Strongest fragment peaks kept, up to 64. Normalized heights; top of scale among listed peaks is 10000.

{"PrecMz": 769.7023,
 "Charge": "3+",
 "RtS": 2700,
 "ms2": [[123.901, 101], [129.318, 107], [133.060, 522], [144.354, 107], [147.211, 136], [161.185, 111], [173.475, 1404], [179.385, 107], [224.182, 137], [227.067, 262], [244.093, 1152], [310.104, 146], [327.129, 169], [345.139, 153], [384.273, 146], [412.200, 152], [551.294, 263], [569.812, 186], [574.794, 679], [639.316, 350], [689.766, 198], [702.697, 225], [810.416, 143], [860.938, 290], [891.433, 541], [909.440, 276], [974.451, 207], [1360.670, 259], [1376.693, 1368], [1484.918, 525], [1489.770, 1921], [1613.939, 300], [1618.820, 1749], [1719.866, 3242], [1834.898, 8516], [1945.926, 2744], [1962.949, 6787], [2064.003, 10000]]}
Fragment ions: 2064.003 is y18, 1834.898 is y16, 1962.949 is y17, 1719.866 is y15, 1945.926 is y17-NH3, 1489.770 is y13, 1618.820 is y14, 1376.693 is y12, 244.093 is b2, 574.794 is y10^2, 891.433 is y8, 639.316 is y11^2, 909.440 is y16-NH3^2, 551.294 is y4, 227.067 is b2-NH3, 327.129 is b3-H2O, 345.139 is b3
Top hit: DQTQDTELVETRPAGDRTFQ (high)
Mods: none | Formula: C95H151N29O38 | Error: +3.3 ppm | Matched intensity: 88% | Backbone bonds with an ion: 11 of 19 | Protein: HLA class I histocompatibility antigen, B alpha chain (HLA-B, P01889) | Residues: 247-266 | Neutral mass: 2306.085 Da

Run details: Species: Homo sapiens. The sample: material: B lymphoblastoid cells (EBV-transformed), HLA-DQ8 immunopurified peptides; extract: anti-HLA-DQ immunoaffinity, acid elution. Which protease was used? None; the peptides were measured undigested. Analysis was carried out on Orbitrap Fusion.